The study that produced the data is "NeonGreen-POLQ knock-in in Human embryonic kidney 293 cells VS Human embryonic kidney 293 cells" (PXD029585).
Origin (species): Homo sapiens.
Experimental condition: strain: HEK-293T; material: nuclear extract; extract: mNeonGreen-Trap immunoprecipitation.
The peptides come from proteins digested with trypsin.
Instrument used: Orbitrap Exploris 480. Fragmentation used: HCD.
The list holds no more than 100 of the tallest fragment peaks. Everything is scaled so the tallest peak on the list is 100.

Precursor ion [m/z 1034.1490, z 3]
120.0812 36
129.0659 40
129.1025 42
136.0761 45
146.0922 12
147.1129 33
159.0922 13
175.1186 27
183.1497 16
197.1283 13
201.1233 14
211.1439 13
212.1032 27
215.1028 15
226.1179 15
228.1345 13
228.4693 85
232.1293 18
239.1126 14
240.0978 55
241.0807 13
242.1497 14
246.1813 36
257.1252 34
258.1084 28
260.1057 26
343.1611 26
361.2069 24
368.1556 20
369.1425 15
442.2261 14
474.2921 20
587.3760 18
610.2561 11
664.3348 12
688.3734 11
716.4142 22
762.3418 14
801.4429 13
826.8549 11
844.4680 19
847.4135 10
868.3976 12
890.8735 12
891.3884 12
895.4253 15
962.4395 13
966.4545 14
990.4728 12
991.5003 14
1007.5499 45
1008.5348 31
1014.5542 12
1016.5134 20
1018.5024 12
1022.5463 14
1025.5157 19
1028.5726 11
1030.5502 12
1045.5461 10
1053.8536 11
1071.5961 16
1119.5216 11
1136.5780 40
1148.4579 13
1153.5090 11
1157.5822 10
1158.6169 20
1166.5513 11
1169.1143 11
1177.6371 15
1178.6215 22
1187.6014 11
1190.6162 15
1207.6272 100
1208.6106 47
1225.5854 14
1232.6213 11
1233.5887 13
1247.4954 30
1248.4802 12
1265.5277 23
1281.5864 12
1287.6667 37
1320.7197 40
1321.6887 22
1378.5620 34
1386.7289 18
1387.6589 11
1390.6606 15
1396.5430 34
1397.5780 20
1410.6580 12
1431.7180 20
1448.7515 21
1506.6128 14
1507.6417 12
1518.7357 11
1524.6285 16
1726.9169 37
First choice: EQEM[Oxidation]TEMRDVMQQQLAEYQELLDVK (75%); else EQEMTEM[Oxidation]RDVMQQQLAEYQELLDVK (20%)
The fragments leave the site open.
Source protein: Lamin-B2 (LMNB2, Q03252)
Protein's organism: Homo sapiens
Peak assignments (best match): 1207.63 y10+; 240.10 b2-H2O+; 1007.55 y8+; 136.08 immonium Y; 129.10 y1-H2O+; 1320.72 y11+; 1136.58 y9+; 246.18 y2+; 257.13 internal QQ; 1396.54 b11+; 1378.56 b11-H2O+; 147.11 y1+; 1247.50 b10-H2O+; 258.11 b2+; 260.11 internal MQ; 361.21 y3+; 1265.53 b10+; 716.41 y6+; 1448.75 y12+; 474.29 y4+; 1016.51 y17-H2O++; 1431.72 y12-NH3+; 1025.52 y17++; 844.47 y7+; 587.38 y5+; 1524.63 b12+; 369.14 b3-H2O+; 215.10 internal DV; 1190.62 y10-NH3+; 242.15 internal QL; 442.23 internal QLAE; 1506.61 b12-H2O+; 241.08 b2-NH3+; 1233.59 y20++; 1248.48 b10-NH3+; 890.87 b14++; 826.85 b13++